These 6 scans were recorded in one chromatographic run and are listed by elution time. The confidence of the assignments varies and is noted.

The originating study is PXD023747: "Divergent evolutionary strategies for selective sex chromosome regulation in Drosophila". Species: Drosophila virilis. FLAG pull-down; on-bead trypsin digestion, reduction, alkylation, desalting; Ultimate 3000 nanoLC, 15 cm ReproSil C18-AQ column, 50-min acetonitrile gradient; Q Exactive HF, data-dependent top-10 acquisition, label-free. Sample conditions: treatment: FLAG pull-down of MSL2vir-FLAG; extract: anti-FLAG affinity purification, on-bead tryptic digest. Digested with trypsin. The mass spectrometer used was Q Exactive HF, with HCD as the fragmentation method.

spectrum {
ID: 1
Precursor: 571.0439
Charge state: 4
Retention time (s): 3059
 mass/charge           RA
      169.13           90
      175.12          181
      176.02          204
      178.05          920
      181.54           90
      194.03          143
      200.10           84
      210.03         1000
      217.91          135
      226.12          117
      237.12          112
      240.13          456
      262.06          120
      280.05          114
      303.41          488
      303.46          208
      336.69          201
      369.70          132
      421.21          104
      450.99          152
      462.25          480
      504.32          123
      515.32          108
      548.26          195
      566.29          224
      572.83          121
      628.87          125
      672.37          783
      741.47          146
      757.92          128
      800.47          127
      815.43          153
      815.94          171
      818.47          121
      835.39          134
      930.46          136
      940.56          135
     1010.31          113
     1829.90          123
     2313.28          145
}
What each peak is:
y1+ +R	175.12
y3+ +WT	462.25
y5+ +PI	672.37
y5++	336.69
y6+ +K	800.47
y8++ +KT	515.32
y10++ +LN	628.87
y12++ +EE	757.92
y13++ +D	815.43
y15++ +TE	930.46
b3+ +EKY	421.21
b2-H2O+	240.13
precursor-H2O++++	566.29
y13++ isotope	815.94
Proposed peptide: EKYTEDEELNKTKPIWTR selected as M+1
Conf.: 0.99
Competing matches: none in contention
PTMs: none
Monoisotopic mass: 2279.1434 Da
Backbone bonds with an ion: 9 of 17

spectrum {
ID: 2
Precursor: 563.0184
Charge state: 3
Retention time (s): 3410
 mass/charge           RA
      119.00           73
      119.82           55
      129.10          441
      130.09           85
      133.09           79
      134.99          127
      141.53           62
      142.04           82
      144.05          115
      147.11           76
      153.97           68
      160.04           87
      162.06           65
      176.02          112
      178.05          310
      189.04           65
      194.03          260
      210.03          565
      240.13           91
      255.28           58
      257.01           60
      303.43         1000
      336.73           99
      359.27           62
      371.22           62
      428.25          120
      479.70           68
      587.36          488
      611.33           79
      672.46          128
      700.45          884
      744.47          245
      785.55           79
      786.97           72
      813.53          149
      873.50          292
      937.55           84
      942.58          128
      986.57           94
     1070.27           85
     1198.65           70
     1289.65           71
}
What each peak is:
y1+ +K	147.11
y3+ +IV	359.27
y6+ +EQK	744.47
y7+ +E	873.50
y13++	786.97
b5+	587.36
b6+ +L	700.45
b7+ +I	813.53
b8+ +E	942.58
y1-H2O+	129.10
y1-NH3+	130.09
y7-H2O++	428.25
a6+	672.46
Proposed peptide: IVRAFLIEEQKIVK selected as M+1
Conf.: 0.99
Competing matches: none in contention
PTMs: none
Monoisotopic mass: 1685.0240 Da
Backbone bonds with an ion: 7 of 13

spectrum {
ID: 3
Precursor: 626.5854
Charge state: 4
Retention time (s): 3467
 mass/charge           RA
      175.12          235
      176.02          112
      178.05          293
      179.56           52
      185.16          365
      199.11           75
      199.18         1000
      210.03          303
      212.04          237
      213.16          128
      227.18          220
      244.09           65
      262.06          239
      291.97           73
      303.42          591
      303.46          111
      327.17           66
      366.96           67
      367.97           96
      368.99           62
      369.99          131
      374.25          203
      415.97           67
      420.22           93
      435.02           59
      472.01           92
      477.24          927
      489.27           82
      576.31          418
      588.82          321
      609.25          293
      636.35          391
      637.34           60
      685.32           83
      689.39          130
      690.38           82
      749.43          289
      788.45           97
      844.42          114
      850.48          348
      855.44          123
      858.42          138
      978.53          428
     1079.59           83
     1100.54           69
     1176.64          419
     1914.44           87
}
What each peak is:
y1+ +R	175.12
y3+ +AK	374.25
y5+ +FD	636.35
y6+ +I	749.43
y7+ +T	850.48
y8+ +Q	978.53
y9+ +T	1079.59
y10+ +P	1176.64
y10++	588.82
b2+ +LI	227.18
a2+	199.18
int. PT	199.11
int. GDA	244.09
int. PTQ	327.17
Proposed peptide: LIGDAAKNQVAMNPTQTIFDAKR selected as M+1
Conf.: 0.85
Competing matches: other (0.15)
PTMs: none
Monoisotopic mass: 2501.3060 Da
Backbone bonds with an ion: 9 of 22

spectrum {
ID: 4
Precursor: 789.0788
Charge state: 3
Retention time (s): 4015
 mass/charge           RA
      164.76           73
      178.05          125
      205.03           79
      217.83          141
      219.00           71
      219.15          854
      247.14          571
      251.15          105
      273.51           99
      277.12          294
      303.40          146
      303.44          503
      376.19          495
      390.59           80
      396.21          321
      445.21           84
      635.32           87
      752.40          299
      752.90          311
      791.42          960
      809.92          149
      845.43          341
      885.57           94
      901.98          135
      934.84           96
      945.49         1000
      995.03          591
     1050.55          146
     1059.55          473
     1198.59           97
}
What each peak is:
y6+	791.42
y6++	396.21
y12++	752.40
y13++ +D	809.92
y14++ +A	845.43
y15++ +L	901.98
y16++ +S	945.49
y17++ +V	995.03
y18++ +E	1059.55
b2+ +VF	247.14
b3+ +E	376.19
y7-NH3++	445.21
y18-H2O++	1050.55
a2+	219.15
int. FE	277.12
y12++ isotope	752.90
Proposed peptide: VFEVSLADLQKDIDPERSFR selected as M+1
Conf.: 0.90
Competing matches: none in contention
PTMs: none
Monoisotopic mass: 2363.2121 Da
Backbone bonds with an ion: 8 of 19

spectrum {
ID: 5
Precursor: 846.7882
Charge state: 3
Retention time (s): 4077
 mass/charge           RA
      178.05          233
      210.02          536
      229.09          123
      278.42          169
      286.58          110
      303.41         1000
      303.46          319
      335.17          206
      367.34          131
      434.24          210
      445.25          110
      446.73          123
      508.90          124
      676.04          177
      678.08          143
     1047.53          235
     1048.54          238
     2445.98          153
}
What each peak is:
y3+ +GMK	335.17
y4+ +V	434.24
y10+	1047.53
b3+ +GNG	229.09
b9++	446.73
y10+ isotope	1048.54
Proposed peptide: GNGFKFALGAGEVIKGWDVGVVGMK selected as M+2
Conf.: 0.60
Competing matches: other (0.40)

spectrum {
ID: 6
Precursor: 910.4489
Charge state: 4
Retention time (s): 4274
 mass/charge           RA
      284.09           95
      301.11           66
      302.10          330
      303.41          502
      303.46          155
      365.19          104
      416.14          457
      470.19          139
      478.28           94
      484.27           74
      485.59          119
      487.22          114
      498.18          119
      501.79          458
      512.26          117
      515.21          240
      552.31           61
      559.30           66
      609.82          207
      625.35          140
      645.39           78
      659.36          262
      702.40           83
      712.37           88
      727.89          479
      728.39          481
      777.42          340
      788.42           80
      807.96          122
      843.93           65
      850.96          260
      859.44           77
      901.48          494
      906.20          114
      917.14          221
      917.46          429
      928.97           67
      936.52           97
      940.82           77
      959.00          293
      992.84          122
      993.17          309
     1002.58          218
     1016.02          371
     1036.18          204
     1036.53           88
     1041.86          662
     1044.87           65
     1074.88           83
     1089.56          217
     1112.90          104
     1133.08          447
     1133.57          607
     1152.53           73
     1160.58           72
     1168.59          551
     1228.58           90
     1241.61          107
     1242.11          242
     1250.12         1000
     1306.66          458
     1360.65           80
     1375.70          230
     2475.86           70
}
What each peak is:
y9+	1002.58
y9++	501.79
y10++ +D	559.30
y11++ +T	609.82
y12++ +V	659.36
y13++ +H	727.89
y13+++	485.59
y14++ +V	777.42
y15++ +F	850.96
y16++ +T	901.48
y17++ +D	959.00
y18++ +N	1016.02
y19++ +F	1089.56
y20++ +S	1133.08
y21++ +A	1168.59
y22++ +Y	1250.12
y23++ +I	1306.66
y24+++ +H	917.14
y25+++ +A	940.82
y27+++ +GV	992.84
y28+++ +F	1041.86
y29+++ +V	1074.88
y30+++ +N	1112.90
b3+ +DGE	302.10
b4+ +N	416.14
b5+ +V	515.21
y6-NH3+	728.39
y22-NH3++	1241.61
b3-H2O+	284.09
b5-NH3+	498.18
b21-NH3++	1152.53
a5+	487.22
int. GEN	301.11
int. GVAH	365.19
y27+++ isotope	993.17
y22-NH3++ isotope	1242.11
Proposed peptide: DGENVFGVAHIYASFNDTFVHVTDLSGRETIAR selected as M+1
Conf.: 0.99
Competing matches: none in contention
PTMs: none
Monoisotopic mass: 3636.7597 Da
Backbone bonds with an ion: 21 of 32